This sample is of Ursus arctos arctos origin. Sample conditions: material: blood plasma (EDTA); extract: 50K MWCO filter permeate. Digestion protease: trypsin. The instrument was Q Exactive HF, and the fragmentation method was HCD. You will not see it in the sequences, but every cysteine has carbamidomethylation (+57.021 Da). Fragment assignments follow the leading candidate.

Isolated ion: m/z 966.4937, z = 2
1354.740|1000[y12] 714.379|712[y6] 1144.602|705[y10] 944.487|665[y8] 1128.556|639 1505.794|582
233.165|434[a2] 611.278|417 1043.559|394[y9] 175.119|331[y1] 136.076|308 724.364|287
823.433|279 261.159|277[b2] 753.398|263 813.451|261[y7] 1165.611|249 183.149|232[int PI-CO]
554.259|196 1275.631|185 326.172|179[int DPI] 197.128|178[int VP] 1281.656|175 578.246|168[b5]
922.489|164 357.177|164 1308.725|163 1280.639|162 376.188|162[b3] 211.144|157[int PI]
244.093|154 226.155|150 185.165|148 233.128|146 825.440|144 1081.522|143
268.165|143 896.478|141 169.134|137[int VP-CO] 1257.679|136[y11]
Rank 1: LFDSDPITVMVPEVVS[Formyl]R
Conf.: 0.85
Elemental formula: C86H138N20O28S
Precursor error: +0.9 ppm
Bonds covered: 10 of 16
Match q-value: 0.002
Order not shown by the fragments: L1-F2, S4-D5, P12-S16